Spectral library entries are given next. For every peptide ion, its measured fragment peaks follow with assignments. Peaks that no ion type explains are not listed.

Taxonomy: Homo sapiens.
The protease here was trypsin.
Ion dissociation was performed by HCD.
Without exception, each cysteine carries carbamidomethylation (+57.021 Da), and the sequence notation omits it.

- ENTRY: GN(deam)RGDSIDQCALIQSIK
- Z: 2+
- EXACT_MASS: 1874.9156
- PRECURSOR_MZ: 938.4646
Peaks
129.102(81) y1-H2O
130.086(59) y1-NH3
147.112(100) y1
173.128(23) int(SI-CO)
198.087(36) int(QS-H2O)
201.123(30) int(SI)
216.098(39) int(QS)
242.150(17) int(IQ)
260.197(35) y2
329.157(21) b3
329.181(24) int(IQS)
347.228(60) y3
457.275(28) y4-H2O
458.259(25) y4-NH3
475.288(50) y4
501.205(64) b5
588.368(40) y5
701.321(22) b7
816.344(96) b8
944.408(44) b9
1175.469(33) b11
1260.562(25) a12
1288.554(96) b12
1373.638(36) a13
1401.639(50) b13
1529.707(21) b14
Certainty: 0.95

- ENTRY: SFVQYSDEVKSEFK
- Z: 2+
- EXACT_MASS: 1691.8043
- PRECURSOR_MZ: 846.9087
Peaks
120.081(45) Imm-F
129.102(67) y1-H2O
130.086(25) y1-NH3
136.075(36) Imm-Y
147.112(29) y1
200.139(22) int(VQ-CO)
201.123(19) int(EV-CO)
207.113(64) a2
228.134(35) int(VQ)
229.118(14) int(EV)
235.108(100) b2
294.181(30) y2
334.176(18) b3
510.254(24) y4
638.350(16) y5
1068.517(19) y9
1231.577(32) y10
Certainty: 0.99